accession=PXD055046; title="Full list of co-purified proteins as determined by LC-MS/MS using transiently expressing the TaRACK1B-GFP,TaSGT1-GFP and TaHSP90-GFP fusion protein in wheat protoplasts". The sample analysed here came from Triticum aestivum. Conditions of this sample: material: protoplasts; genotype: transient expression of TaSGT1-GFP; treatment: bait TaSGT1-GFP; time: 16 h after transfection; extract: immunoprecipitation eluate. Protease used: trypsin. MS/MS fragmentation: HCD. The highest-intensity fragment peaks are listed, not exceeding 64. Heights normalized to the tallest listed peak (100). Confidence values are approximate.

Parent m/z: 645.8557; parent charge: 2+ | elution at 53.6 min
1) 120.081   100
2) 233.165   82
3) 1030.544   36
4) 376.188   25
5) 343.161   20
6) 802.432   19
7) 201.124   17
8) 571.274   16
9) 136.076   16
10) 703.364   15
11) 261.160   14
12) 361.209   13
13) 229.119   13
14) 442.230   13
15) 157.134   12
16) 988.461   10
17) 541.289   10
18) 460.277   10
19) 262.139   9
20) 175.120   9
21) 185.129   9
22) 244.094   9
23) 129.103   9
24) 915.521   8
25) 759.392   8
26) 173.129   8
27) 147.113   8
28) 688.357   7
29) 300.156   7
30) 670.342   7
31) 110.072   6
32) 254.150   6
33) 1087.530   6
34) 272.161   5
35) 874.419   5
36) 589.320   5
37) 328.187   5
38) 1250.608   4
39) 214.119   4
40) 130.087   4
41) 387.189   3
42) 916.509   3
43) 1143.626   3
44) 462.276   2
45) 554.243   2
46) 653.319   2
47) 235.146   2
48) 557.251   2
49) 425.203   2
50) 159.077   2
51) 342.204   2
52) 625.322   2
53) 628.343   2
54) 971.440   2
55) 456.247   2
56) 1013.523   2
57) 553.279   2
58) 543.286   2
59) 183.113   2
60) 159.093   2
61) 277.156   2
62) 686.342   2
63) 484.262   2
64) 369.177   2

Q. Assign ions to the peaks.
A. y1 = 147.113 | y2 = 262.139 | y3 = 361.209 | y4 = 460.277 | y5 = 589.320 | y6 = 703.364 | y7 = 802.432 | y8 = 915.521 | y9 = 1030.544 | y10 = 1143.626 | b2 = 261.160 | b3 = 376.188 | y1-H2O = 129.103 | y1-NH3 = 130.087 | y6-NH3 = 686.342 | y9-NH3 = 1013.523 | a2 = 233.165 | internal ID-CO = 201.124 | internal VN = 214.119 | internal ID = 229.119 | internal NE = 244.094 | internal DIV = 328.187 | internal IDI = 342.204 | internal VNE = 343.161 | internal DIVN = 442.230 | internal IVNE = 456.247 | imm F = 120.081

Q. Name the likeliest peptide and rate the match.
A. FIDIVNEVVDK [90%]
Likely interfering peptide: LASLADLYVNDAFGTAHR, charge 3, m/z 645.33; its peaks: y1 = 175.120 | b2 = 185.129 | b3 = 272.161 | y4 = 484.262 | y5 = 541.289 | y6 = 688.357 | y7 = 759.392 | y8 = 874.419 | y9 = 988.461 | y10 = 1087.530